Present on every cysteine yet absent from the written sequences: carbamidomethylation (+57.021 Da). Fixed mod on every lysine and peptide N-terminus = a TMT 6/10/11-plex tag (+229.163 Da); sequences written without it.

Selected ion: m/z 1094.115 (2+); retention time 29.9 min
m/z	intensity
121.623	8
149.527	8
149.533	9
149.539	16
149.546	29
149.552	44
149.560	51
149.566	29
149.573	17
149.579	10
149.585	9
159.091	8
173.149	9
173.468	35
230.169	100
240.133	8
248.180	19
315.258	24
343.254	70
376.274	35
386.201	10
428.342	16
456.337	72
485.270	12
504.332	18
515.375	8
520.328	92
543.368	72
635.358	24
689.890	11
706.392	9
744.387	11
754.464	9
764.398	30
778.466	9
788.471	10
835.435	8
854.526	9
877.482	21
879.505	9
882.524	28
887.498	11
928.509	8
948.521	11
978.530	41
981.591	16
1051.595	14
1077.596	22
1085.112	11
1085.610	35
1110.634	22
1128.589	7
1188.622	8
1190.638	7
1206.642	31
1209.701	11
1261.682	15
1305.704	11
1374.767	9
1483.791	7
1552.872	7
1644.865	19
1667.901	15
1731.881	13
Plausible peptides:
1. LISPNQVEVTLEDGSK - confident
Elemental formula: C90[13C]8H165N21[15N]2O32 | Share of listed intensity explained: 63% | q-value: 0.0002 | From protein: Glutathione reductase (CTHT_0001910, G0RZ70) | Position in protein: 121-136 | Protein's organism: Chaetomium thermophilum | Neutral mass: 2186.215 Da | Residues whose order the peaks leave open: P4-N5, G14-S15
Annotated peaks: 376.274 [y1], 520.328 [y3], 635.358 [y4], 764.398 [y5], 877.482 [y6], 978.530 [y7], 1077.596 [y8], 1206.642 [y9], 1305.704 [y10], 1644.865 [y13], 1731.881 [y14], 343.254 [b1], 456.337 [b2], 543.368 [b3], 754.464 [b5], 882.524 [b6], 981.591 [b7], 1110.634 [b8], 1209.701 [b9], 1552.872 [b12], 1667.901 [b13], 1188.622 [y9-H2O], 315.258 [a1], 428.342 [a2], 515.375 [a3], 854.526 [a6], 1085.112 [prec-H2O^2], 1085.610 [prec-NH3^2], 230.169 [cleaved tag]

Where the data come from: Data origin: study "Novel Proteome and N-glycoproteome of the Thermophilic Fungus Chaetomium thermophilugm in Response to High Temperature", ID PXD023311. The sample derives from Thermochaetoides thermophila. Sample details: strain: CGMCC 3.17990; material: mycelium; medium: CCM medium; time: 3 days growth; temperature: 30, 50 and 55 °C mixed in one TMT set; fraction: 14. The proteins underwent trypsin digestion. These are HCD spectra acquired on Q Exactive Plus.